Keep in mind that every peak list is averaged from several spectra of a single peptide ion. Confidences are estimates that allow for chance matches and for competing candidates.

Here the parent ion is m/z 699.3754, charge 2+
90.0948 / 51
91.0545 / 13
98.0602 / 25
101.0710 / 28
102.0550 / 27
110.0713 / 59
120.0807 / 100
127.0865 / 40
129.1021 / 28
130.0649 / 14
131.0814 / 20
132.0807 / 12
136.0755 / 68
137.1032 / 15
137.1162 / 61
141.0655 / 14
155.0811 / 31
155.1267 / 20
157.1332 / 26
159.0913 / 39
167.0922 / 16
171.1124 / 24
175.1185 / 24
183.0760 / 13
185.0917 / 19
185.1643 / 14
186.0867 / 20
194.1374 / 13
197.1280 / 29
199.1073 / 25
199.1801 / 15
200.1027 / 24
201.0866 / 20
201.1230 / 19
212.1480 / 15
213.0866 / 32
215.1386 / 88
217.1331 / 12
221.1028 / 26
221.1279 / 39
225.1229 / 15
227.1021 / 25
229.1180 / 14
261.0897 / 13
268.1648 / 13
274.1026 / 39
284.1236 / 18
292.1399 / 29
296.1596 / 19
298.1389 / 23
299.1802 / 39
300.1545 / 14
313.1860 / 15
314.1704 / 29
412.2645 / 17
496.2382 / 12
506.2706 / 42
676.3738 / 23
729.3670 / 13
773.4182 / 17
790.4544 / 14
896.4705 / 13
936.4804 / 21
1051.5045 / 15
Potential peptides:
#1 ELALLEGMEISGK[+8.0142]: 99%
Chemical formula: C54[13C]6H104N12[15N]2O21S
Monoisotopic mass: 1396.7363 Da
Share of listed intensity explained: 21%
Backbone bonds with an ion: 6 of 12
Protein: Protein YdgA (ydgA, P77804)
Position in protein: 250-262
Species: Escherichia coli
Peak annotations:
102.06  a1
137.12  y1-H2O
155.13  y1
194.14  y2-H2O
212.15  y2
215.14  a2
225.12  b2-H2O
296.16  b3-H2O
299.18  y3
314.17  b3
412.26  y4
729.37  y7

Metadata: Species sampled: Escherichia coli. Fragmented by HCD.